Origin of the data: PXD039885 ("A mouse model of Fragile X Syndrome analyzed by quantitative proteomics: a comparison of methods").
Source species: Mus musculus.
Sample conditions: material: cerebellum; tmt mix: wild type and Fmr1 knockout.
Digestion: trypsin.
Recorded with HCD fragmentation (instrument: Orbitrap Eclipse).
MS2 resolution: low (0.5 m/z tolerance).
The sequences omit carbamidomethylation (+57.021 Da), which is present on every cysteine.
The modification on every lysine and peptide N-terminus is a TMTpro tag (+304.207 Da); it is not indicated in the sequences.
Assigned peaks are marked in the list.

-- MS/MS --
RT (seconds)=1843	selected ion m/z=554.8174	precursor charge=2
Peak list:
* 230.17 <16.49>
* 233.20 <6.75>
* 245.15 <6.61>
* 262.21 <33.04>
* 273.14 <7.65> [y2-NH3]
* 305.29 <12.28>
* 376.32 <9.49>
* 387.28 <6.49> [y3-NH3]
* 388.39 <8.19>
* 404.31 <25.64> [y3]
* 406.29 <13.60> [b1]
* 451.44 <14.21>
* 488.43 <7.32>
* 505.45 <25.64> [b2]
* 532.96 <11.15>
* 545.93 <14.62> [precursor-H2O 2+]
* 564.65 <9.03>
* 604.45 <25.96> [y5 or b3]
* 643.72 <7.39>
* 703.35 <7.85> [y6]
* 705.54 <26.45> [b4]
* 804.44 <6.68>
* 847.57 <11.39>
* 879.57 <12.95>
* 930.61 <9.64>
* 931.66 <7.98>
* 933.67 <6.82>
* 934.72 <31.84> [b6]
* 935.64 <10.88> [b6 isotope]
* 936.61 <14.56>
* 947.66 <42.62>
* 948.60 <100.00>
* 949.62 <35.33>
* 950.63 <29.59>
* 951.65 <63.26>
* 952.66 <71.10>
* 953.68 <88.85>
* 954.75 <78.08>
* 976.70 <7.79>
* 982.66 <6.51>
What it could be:
1. TVVTNDR	secure, 98%
PTMs: only the fixed ones | Chemical formula: C40[13C]7H82N12[15N]2O16 | Error: -0.6 ppm | Bonds covered: 4 of 6 | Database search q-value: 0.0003 | Protein match: Plasma alpha-L-fucosidase (Fuca2, Q99KR8) | Order not shown by the fragments: V3-T4, N5-D6